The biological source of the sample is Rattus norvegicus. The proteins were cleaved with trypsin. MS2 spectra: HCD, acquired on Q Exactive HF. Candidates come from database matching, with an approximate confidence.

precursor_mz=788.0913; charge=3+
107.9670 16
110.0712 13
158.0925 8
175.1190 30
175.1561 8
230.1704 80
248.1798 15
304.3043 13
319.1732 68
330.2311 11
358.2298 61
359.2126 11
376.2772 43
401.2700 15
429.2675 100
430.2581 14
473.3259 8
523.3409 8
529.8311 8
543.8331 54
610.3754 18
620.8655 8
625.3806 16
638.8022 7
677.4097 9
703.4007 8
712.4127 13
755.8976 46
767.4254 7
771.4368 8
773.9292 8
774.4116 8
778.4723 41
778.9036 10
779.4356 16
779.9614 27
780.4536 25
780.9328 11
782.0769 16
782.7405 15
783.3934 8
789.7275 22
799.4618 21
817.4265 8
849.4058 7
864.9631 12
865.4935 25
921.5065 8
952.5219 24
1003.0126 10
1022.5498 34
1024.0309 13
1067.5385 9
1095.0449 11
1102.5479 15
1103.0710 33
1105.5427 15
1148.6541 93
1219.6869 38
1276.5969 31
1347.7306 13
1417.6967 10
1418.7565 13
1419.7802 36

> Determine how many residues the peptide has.
18 residues.

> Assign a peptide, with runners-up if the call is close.
1) (tmt)-EQELK(tmt)PGLC(cam)SGALSDSGR - almost certain

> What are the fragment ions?
  158.0925 y1-NH3
  175.1190 y1
  230.1704 whole tag
  319.1732 y3
  359.2126 b1
  543.8331 b5++
  620.8655 b7++
  638.8022 y13++
  677.4097 b8++
  782.0769 parent-H2O+++
  817.4265 y14++
  849.4058 y9
  864.9631 b12++
  921.5065 b13++
  1022.5498 b15++
  1276.5969 y13